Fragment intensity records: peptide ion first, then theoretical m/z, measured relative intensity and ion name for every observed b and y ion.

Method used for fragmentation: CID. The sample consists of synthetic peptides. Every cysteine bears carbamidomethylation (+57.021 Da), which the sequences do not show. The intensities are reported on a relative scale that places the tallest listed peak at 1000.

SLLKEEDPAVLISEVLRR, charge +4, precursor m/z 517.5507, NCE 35
(623.026 1000) y16^3
(418.263 305) y11^3
(542.846 289) y9^2
(543.373 289) y4
(493.311 237) y8^2
(626.890 158) y11^2
(436.769 134) y7^2
(456.605 93) y12^3
(456.737 93) b8^2
(815.415 72) b7
(492.256 68) b9^2
(585.332 60) y15^3
(541.790 55) b10^2
(201.123 52) b2
(408.211 49) b7^2
(578.364 46) y10^2
(983.504 35) b9
(380.227 29) y6^2
(598.332 27) b11^2
(813.446 26) y14^2
(362.233 23) y9^3
(660.721 16) y17^3
(684.404 14) y12^2
(314.207 11) b3
(654.874 9) b12^2
(1082.573 9) b10
(329.210 8) y8^3
(350.697 8) b6^2
(700.388 7) b6
(442.302 7) b4
(175.119 7) y1
(444.304 4) y3
(336.711 4) y5^2
(571.345 4) b5
(868.988 4) b16^2
(912.467 3) b8
(272.190 3) y4^2
(698.390 2) b13^2
(748.925 2) y13^2
(286.176 2) b5^2
(331.220 2) y2
(985.615 2) y8
(221.655 2) b4^2
(291.515 1) y7^3
(1195.657 1) b11
(253.821 1) y6^3
(672.415 1) y5
(877.494 1) y15^2
(762.911 1) b14^2
(759.447 1) y6
(934.036 1) y16^2
(1084.684 1) y9
(872.531 1) y7

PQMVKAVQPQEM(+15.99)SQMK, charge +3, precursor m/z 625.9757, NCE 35
(825.904 1000) y14^2
(994.433 604) y8
(497.720 572) y8^2
(882.487 348) b8
(889.934 199) y15^2
(760.384 198) y13^2
(226.119 154) b2
(769.322 118) y6
(456.228 105) b4
(754.428 105) b7
(441.747 93) b8^2
(710.850 70) y12^2
(357.159 66) b3
(554.303 55) b10^2
(865.407 52) b15^2
(640.279 44) y5
(490.273 36) b9^2
(584.323 36) b5
(493.244 34) y4
(561.750 32) y9^2
(611.284 30) y10^2
(897.380 27) y7
(618.824 26) b11^2
(1122.492 24) y9
(799.887 24) b14^2
(377.718 23) b7^2
(655.360 23) b6
(646.802 18) y11^2
(692.342 18) b12^2
(278.153 17) y2
(406.212 6) y3
(1221.560 6) y10
(385.165 5) y6^2
(1107.598 5) b10
(1292.597 4) y11
(979.539 4) b9
(328.183 3) b6^2
(449.194 2) y7^2
(1519.761 1) y13

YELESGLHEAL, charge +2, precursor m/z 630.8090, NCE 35
(565.262 1000) b10^2
(968.505 557) y9
(622.272 491) b5
(293.113 385) b2
(726.378 313) y7
(855.421 222) y8
(535.240 200) b4
(529.743 144) b9^2
(549.277 142) y10^2
(469.241 141) y4
(639.346 113) y6
(1129.516 112) b10
(406.197 110) b3
(1058.479 83) b9
(582.325 83) y5
(465.222 64) b8^2
(792.377 61) b7
(929.436 56) b8
(484.756 53) y9^2
(679.293 27) b6
(332.182 24) y3
(203.139 22) y2
(1097.547 14) y10
(428.214 13) y8^2
(320.177 5) y6^2

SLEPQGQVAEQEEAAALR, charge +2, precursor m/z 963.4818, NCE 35
(798.902 1000) y15^2
(1087.538 156) y10
(1186.606 82) y11
(863.424 78) y16^2
(1016.501 64) y9
(1371.686 53) y13
(887.458 46) y8
(839.426 44) b8
(759.400 28) y7
(501.314 22) y5
(910.463 22) b9
(630.357 22) y6
(359.240 22) y3
(1567.724 20) b15
(430.277 19) y4
(1039.505 18) b10
(740.357 18) b7
(1596.798 18) y15
(1314.665 17) y12
(1167.564 15) b11
(1296.607 12) b12
(1496.686 11) b14
(1425.649 11) b13
(1751.845 11) b17
(1638.761 9) b16
(612.299 6) b6
(288.203 5) y2
(750.376 5) y14^2
(555.277 4) b5
(1499.745 3) y14
(686.347 2) y13^2
(330.166 2) b3
(1725.840 1) y16
(427.219 1) b4
(544.273 1) y10^2

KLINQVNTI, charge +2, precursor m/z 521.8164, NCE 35
(456.269 1000) b8^2
(355.270 324) b3
(347.193 255) y3
(233.150 211) y2
(810.483 164) b7
(446.261 160) y4
(469.313 158) b4
(911.531 139) b8
(696.440 139) b6
(688.362 103) y6
(597.372 79) b5
(242.186 73) b2
(235.160 49) b4^2
(574.320 46) y5
(801.446 36) y7
(914.531 28) y8
(299.190 12) b5^2

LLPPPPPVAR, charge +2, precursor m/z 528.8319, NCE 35
(415.748 1000) y8^2
(830.488 10) y8
(318.695 9) y6^2
(733.436 7) y7
(227.175 5) b2
(472.290 3) y9^2
(324.228 2) b3
(636.383 2) y6
(175.119 2) y1
(367.221 2) y7^2
(421.281 1) b4
(518.334 1) b5
(539.330 1) y5
(882.545 1) b9
(345.224 1) y3
(442.277 1) y4
(615.386 1) b6
(270.169 1) y5^2
(943.572 1) y9
(811.508 1) b8
(712.439 1) b7
(246.156 1) y2

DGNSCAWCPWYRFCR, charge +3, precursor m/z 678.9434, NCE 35
(715.816 1000) y9^2
(622.776 889) y8^2
(751.334 870) y10^2
(831.350 705) y11^2
(874.866 663) y12^2
(542.761 433) y7^2
(374.131 111) b4
(605.198 96) b6
(534.161 76) b5
(791.278 76) b7
(931.887 36) y13^2
(951.308 32) b8
(401.195 32) y5^2
(287.099 32) b3
(482.218 30) y3
(638.319 20) y4
(777.306 16) b12^2
(319.663 15) y4^2
(960.398 12) y14^2
(801.382 11) y5
(494.235 9) y6^2
(930.856 6) b14^2
(1234.440 3) b10
(1048.361 2) b9
(335.150 1) y2
(1244.545 1) y8
(1397.504 1) b11

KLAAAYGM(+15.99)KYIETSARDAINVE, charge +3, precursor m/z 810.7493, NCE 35
(1092.560 1000) b20^2
(1035.538 713) b19^2
(728.879 452) b13^2
(1142.094 327) b21^2
(1151.573 254) y21^2
(1095.031 142) y20^2
(678.355 106) b12^2
(978.996 103) b18^2
(943.477 96) b17^2
(613.834 74) b11^2
(772.395 72) b14^2
(1075.538 65) y10
(618.361 63) b6
(885.964 60) b16^2
(974.490 59) y9
(887.458 58) y8
(557.292 57) b10^2
(1204.580 52) y11
(1059.512 51) y19^2
(988.475 45) y17^2
(740.868 42) y13^2
(950.513 40) b9
(361.172 36) y3
(455.298 35) b5
(675.382 32) b7
(545.293 29) y5
(384.261 26) b4
(247.129 26) y2
(659.336 25) y12^2
(1023.994 23) y18^2
(660.320 23) y6
(474.256 21) y4
(1317.664 21) y12
(816.421 18) y7
(444.233 15) y8^2
(538.273 13) y10^2
(822.418 13) b8
(313.223 12) b3
(804.915 12) y14^2
(475.760 12) b9^2
(1226.660 12) b11
(1355.703 9) b12
(338.195 8) b7^2
(1113.576 6) b10
(1480.728 4) y13
(242.186 4) b2
(878.433 4) y15^2

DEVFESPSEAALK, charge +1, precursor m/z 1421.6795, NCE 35
(1306.652 1000) y12
(715.398 963) y7
(802.430 905) y8
(1177.610 501) y11
(1078.542 432) y10
(1162.490 324) b11
(1275.574 222) b12
(931.473 208) y9
(1091.453 190) b10
(1020.416 85) b9
(707.288 74) b6
(531.314 58) y5
(620.256 51) b5
(402.271 43) y4
(618.346 42) y6
(891.373 38) b8
(804.341 29) b7
(491.214 17) b4

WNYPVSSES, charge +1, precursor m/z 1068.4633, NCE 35
(605.278 1000) y6
(768.341 654) y7
(963.421 437) b8
(660.314 195) b5
(834.378 120) b7
(747.346 90) b6
(464.193 63) b3
(409.157 28) y4
(561.246 22) b4
(882.384 17) y8
(301.130 4) b2
(508.225 3) y5
(322.124 1) y3

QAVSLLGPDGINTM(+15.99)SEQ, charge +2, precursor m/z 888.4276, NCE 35
(1164.484 1000) y11
(1165.621 744) b12
(612.372 546) b6
(1051.578 412) b11
(725.277 296) y6
(1277.568 201) y12
(1107.462 177) y10
(1477.684 144) y14
(1413.704 102) b14
(669.393 97) b7
(499.287 94) b5
(611.234 93) y5
(1629.779 77) b16
(1390.652 70) y13
(766.446 63) b8
(1266.669 61) b13
(299.171 56) b3
(363.151 50) y3
(386.203 46) b4
(838.361 40) y7
(938.494 33) b10
(510.186 32) y4
(881.473 21) b9
(1500.736 17) b15
(895.383 9) y8
(276.119 5) y2
(1576.752 1) y15